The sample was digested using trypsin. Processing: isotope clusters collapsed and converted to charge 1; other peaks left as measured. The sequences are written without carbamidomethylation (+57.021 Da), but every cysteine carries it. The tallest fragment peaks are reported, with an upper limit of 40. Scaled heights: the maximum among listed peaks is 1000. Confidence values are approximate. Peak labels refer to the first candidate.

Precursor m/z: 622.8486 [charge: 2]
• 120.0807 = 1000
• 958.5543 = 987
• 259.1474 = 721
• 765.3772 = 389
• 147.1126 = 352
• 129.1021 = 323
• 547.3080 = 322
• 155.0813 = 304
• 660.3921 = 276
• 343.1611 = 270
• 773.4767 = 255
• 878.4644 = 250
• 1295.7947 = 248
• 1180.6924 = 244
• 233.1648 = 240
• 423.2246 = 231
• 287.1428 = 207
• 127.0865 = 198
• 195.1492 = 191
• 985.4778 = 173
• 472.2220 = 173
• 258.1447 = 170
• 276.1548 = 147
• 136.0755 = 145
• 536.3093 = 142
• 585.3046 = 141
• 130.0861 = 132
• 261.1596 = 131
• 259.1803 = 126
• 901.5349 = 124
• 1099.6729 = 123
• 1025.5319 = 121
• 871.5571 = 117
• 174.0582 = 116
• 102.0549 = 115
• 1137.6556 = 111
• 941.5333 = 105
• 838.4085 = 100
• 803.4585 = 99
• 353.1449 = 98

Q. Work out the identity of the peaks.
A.
y1+ +K	147.1126
y2+ +E	276.1548
y5+ +GTL	547.3080
y6+ +L	660.3921
y7+ +L	773.4767
y8+ +Q	901.5349
y9+ +G	958.5543
b1+ +[Acetyl]-M	174.0582
b2+ +L	287.1428
b4+ +GQ	472.2220
b5+ +L	585.3046
y1-H2O+	129.1021
y1-NH3+	130.0861
y2-H2O+	258.1447
y9-NH3+	941.5333
a2+	259.1474
immonium E	102.0549

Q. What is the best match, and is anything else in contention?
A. [Acetyl]-MLGQLLGTLEK (probable)